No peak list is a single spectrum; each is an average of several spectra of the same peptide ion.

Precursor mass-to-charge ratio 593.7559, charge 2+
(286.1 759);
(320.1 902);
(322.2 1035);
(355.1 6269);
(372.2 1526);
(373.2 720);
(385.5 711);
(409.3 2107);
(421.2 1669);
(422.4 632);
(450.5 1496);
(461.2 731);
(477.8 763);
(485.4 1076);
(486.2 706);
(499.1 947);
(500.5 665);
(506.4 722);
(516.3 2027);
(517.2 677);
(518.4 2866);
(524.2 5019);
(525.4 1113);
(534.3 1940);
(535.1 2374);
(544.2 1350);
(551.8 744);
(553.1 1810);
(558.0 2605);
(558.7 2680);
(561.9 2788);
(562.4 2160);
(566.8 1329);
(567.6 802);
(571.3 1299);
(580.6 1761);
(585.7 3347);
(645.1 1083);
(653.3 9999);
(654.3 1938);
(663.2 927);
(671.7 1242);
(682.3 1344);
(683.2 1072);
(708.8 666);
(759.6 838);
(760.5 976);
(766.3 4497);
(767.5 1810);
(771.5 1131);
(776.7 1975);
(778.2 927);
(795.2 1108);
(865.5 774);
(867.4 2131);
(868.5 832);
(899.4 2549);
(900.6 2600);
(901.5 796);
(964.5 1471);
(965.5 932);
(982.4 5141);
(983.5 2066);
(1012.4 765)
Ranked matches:
1. GM[Oxidation]DTLEDSFR (confident)
Chemical formula: C48H75N13O20S; Calculated monoisotopic mass: 1185.4972 Da; Share of listed intensity explained: 43%; Backbone bonds with an ion: 8 of 9; Order taken from the database: G1-M2
Peak annotations:
322.2	y2
409.3	y3
524.2	y4
653.3	y5
766.3	y6
867.4	y7
982.4	y8
320.1	b3
421.2	b4
534.3	b5
663.2	b6
778.2	b7
865.5	b8
1012.4	b9
516.3	b5-H2O
585.7	precursor-NH3^2
422.4	b4 13C
517.2	b5-H2O 13C
654.3	y5 13C
868.5	y7 13C
983.5	y8 13C

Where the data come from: Biological source: Schizosaccharomyces pombe. Tandem mass spectra were obtained by CID. Fragment masses are of low resolution, good to about 0.5 m/z.